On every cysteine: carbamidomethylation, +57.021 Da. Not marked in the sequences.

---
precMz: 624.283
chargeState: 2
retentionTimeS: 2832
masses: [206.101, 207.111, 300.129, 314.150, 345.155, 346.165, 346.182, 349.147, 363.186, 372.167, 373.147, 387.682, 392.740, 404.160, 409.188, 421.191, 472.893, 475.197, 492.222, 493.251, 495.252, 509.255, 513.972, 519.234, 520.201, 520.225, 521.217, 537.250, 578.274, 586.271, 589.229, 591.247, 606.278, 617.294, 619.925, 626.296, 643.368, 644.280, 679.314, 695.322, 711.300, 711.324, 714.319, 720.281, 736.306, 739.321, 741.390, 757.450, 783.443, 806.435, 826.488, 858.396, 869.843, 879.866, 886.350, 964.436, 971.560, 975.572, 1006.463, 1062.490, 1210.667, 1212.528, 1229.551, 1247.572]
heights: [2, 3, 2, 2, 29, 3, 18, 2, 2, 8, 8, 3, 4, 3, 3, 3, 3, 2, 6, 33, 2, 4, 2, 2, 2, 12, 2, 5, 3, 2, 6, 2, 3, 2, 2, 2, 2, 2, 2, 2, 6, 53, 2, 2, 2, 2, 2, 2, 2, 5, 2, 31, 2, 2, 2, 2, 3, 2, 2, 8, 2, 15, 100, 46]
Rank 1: QGGFFSMFGGGR, probability 90%
Molecular formula: C56H78N16O15S
Theoretical neutral mass: 1246.5553 Da
Bond coverage: 5 of 11
Order not fixed by the main ion series: Q1-G2, G3-F4, S6-M7, G9-R12
Marked peaks: y4 (346.182); b4-18 (372.167); b4-17 (373.147); int GGFF (409.188); y8-17^2 (421.191); y5 (493.251); a5 (509.255); b5-18 (519.234); b5-17 (520.225); b5 (537.250); b6-18 (606.278); y7 (711.324); y8 (858.396); y10 (1062.490); parent (1247.572)

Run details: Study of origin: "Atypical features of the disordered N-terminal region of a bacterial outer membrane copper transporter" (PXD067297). organism=Caulobacter vibrioides NA1000. Sample conditions: strain: NA1000; medium: PYE. The protease used was trypsin. Source instrument: timsTOF Pro.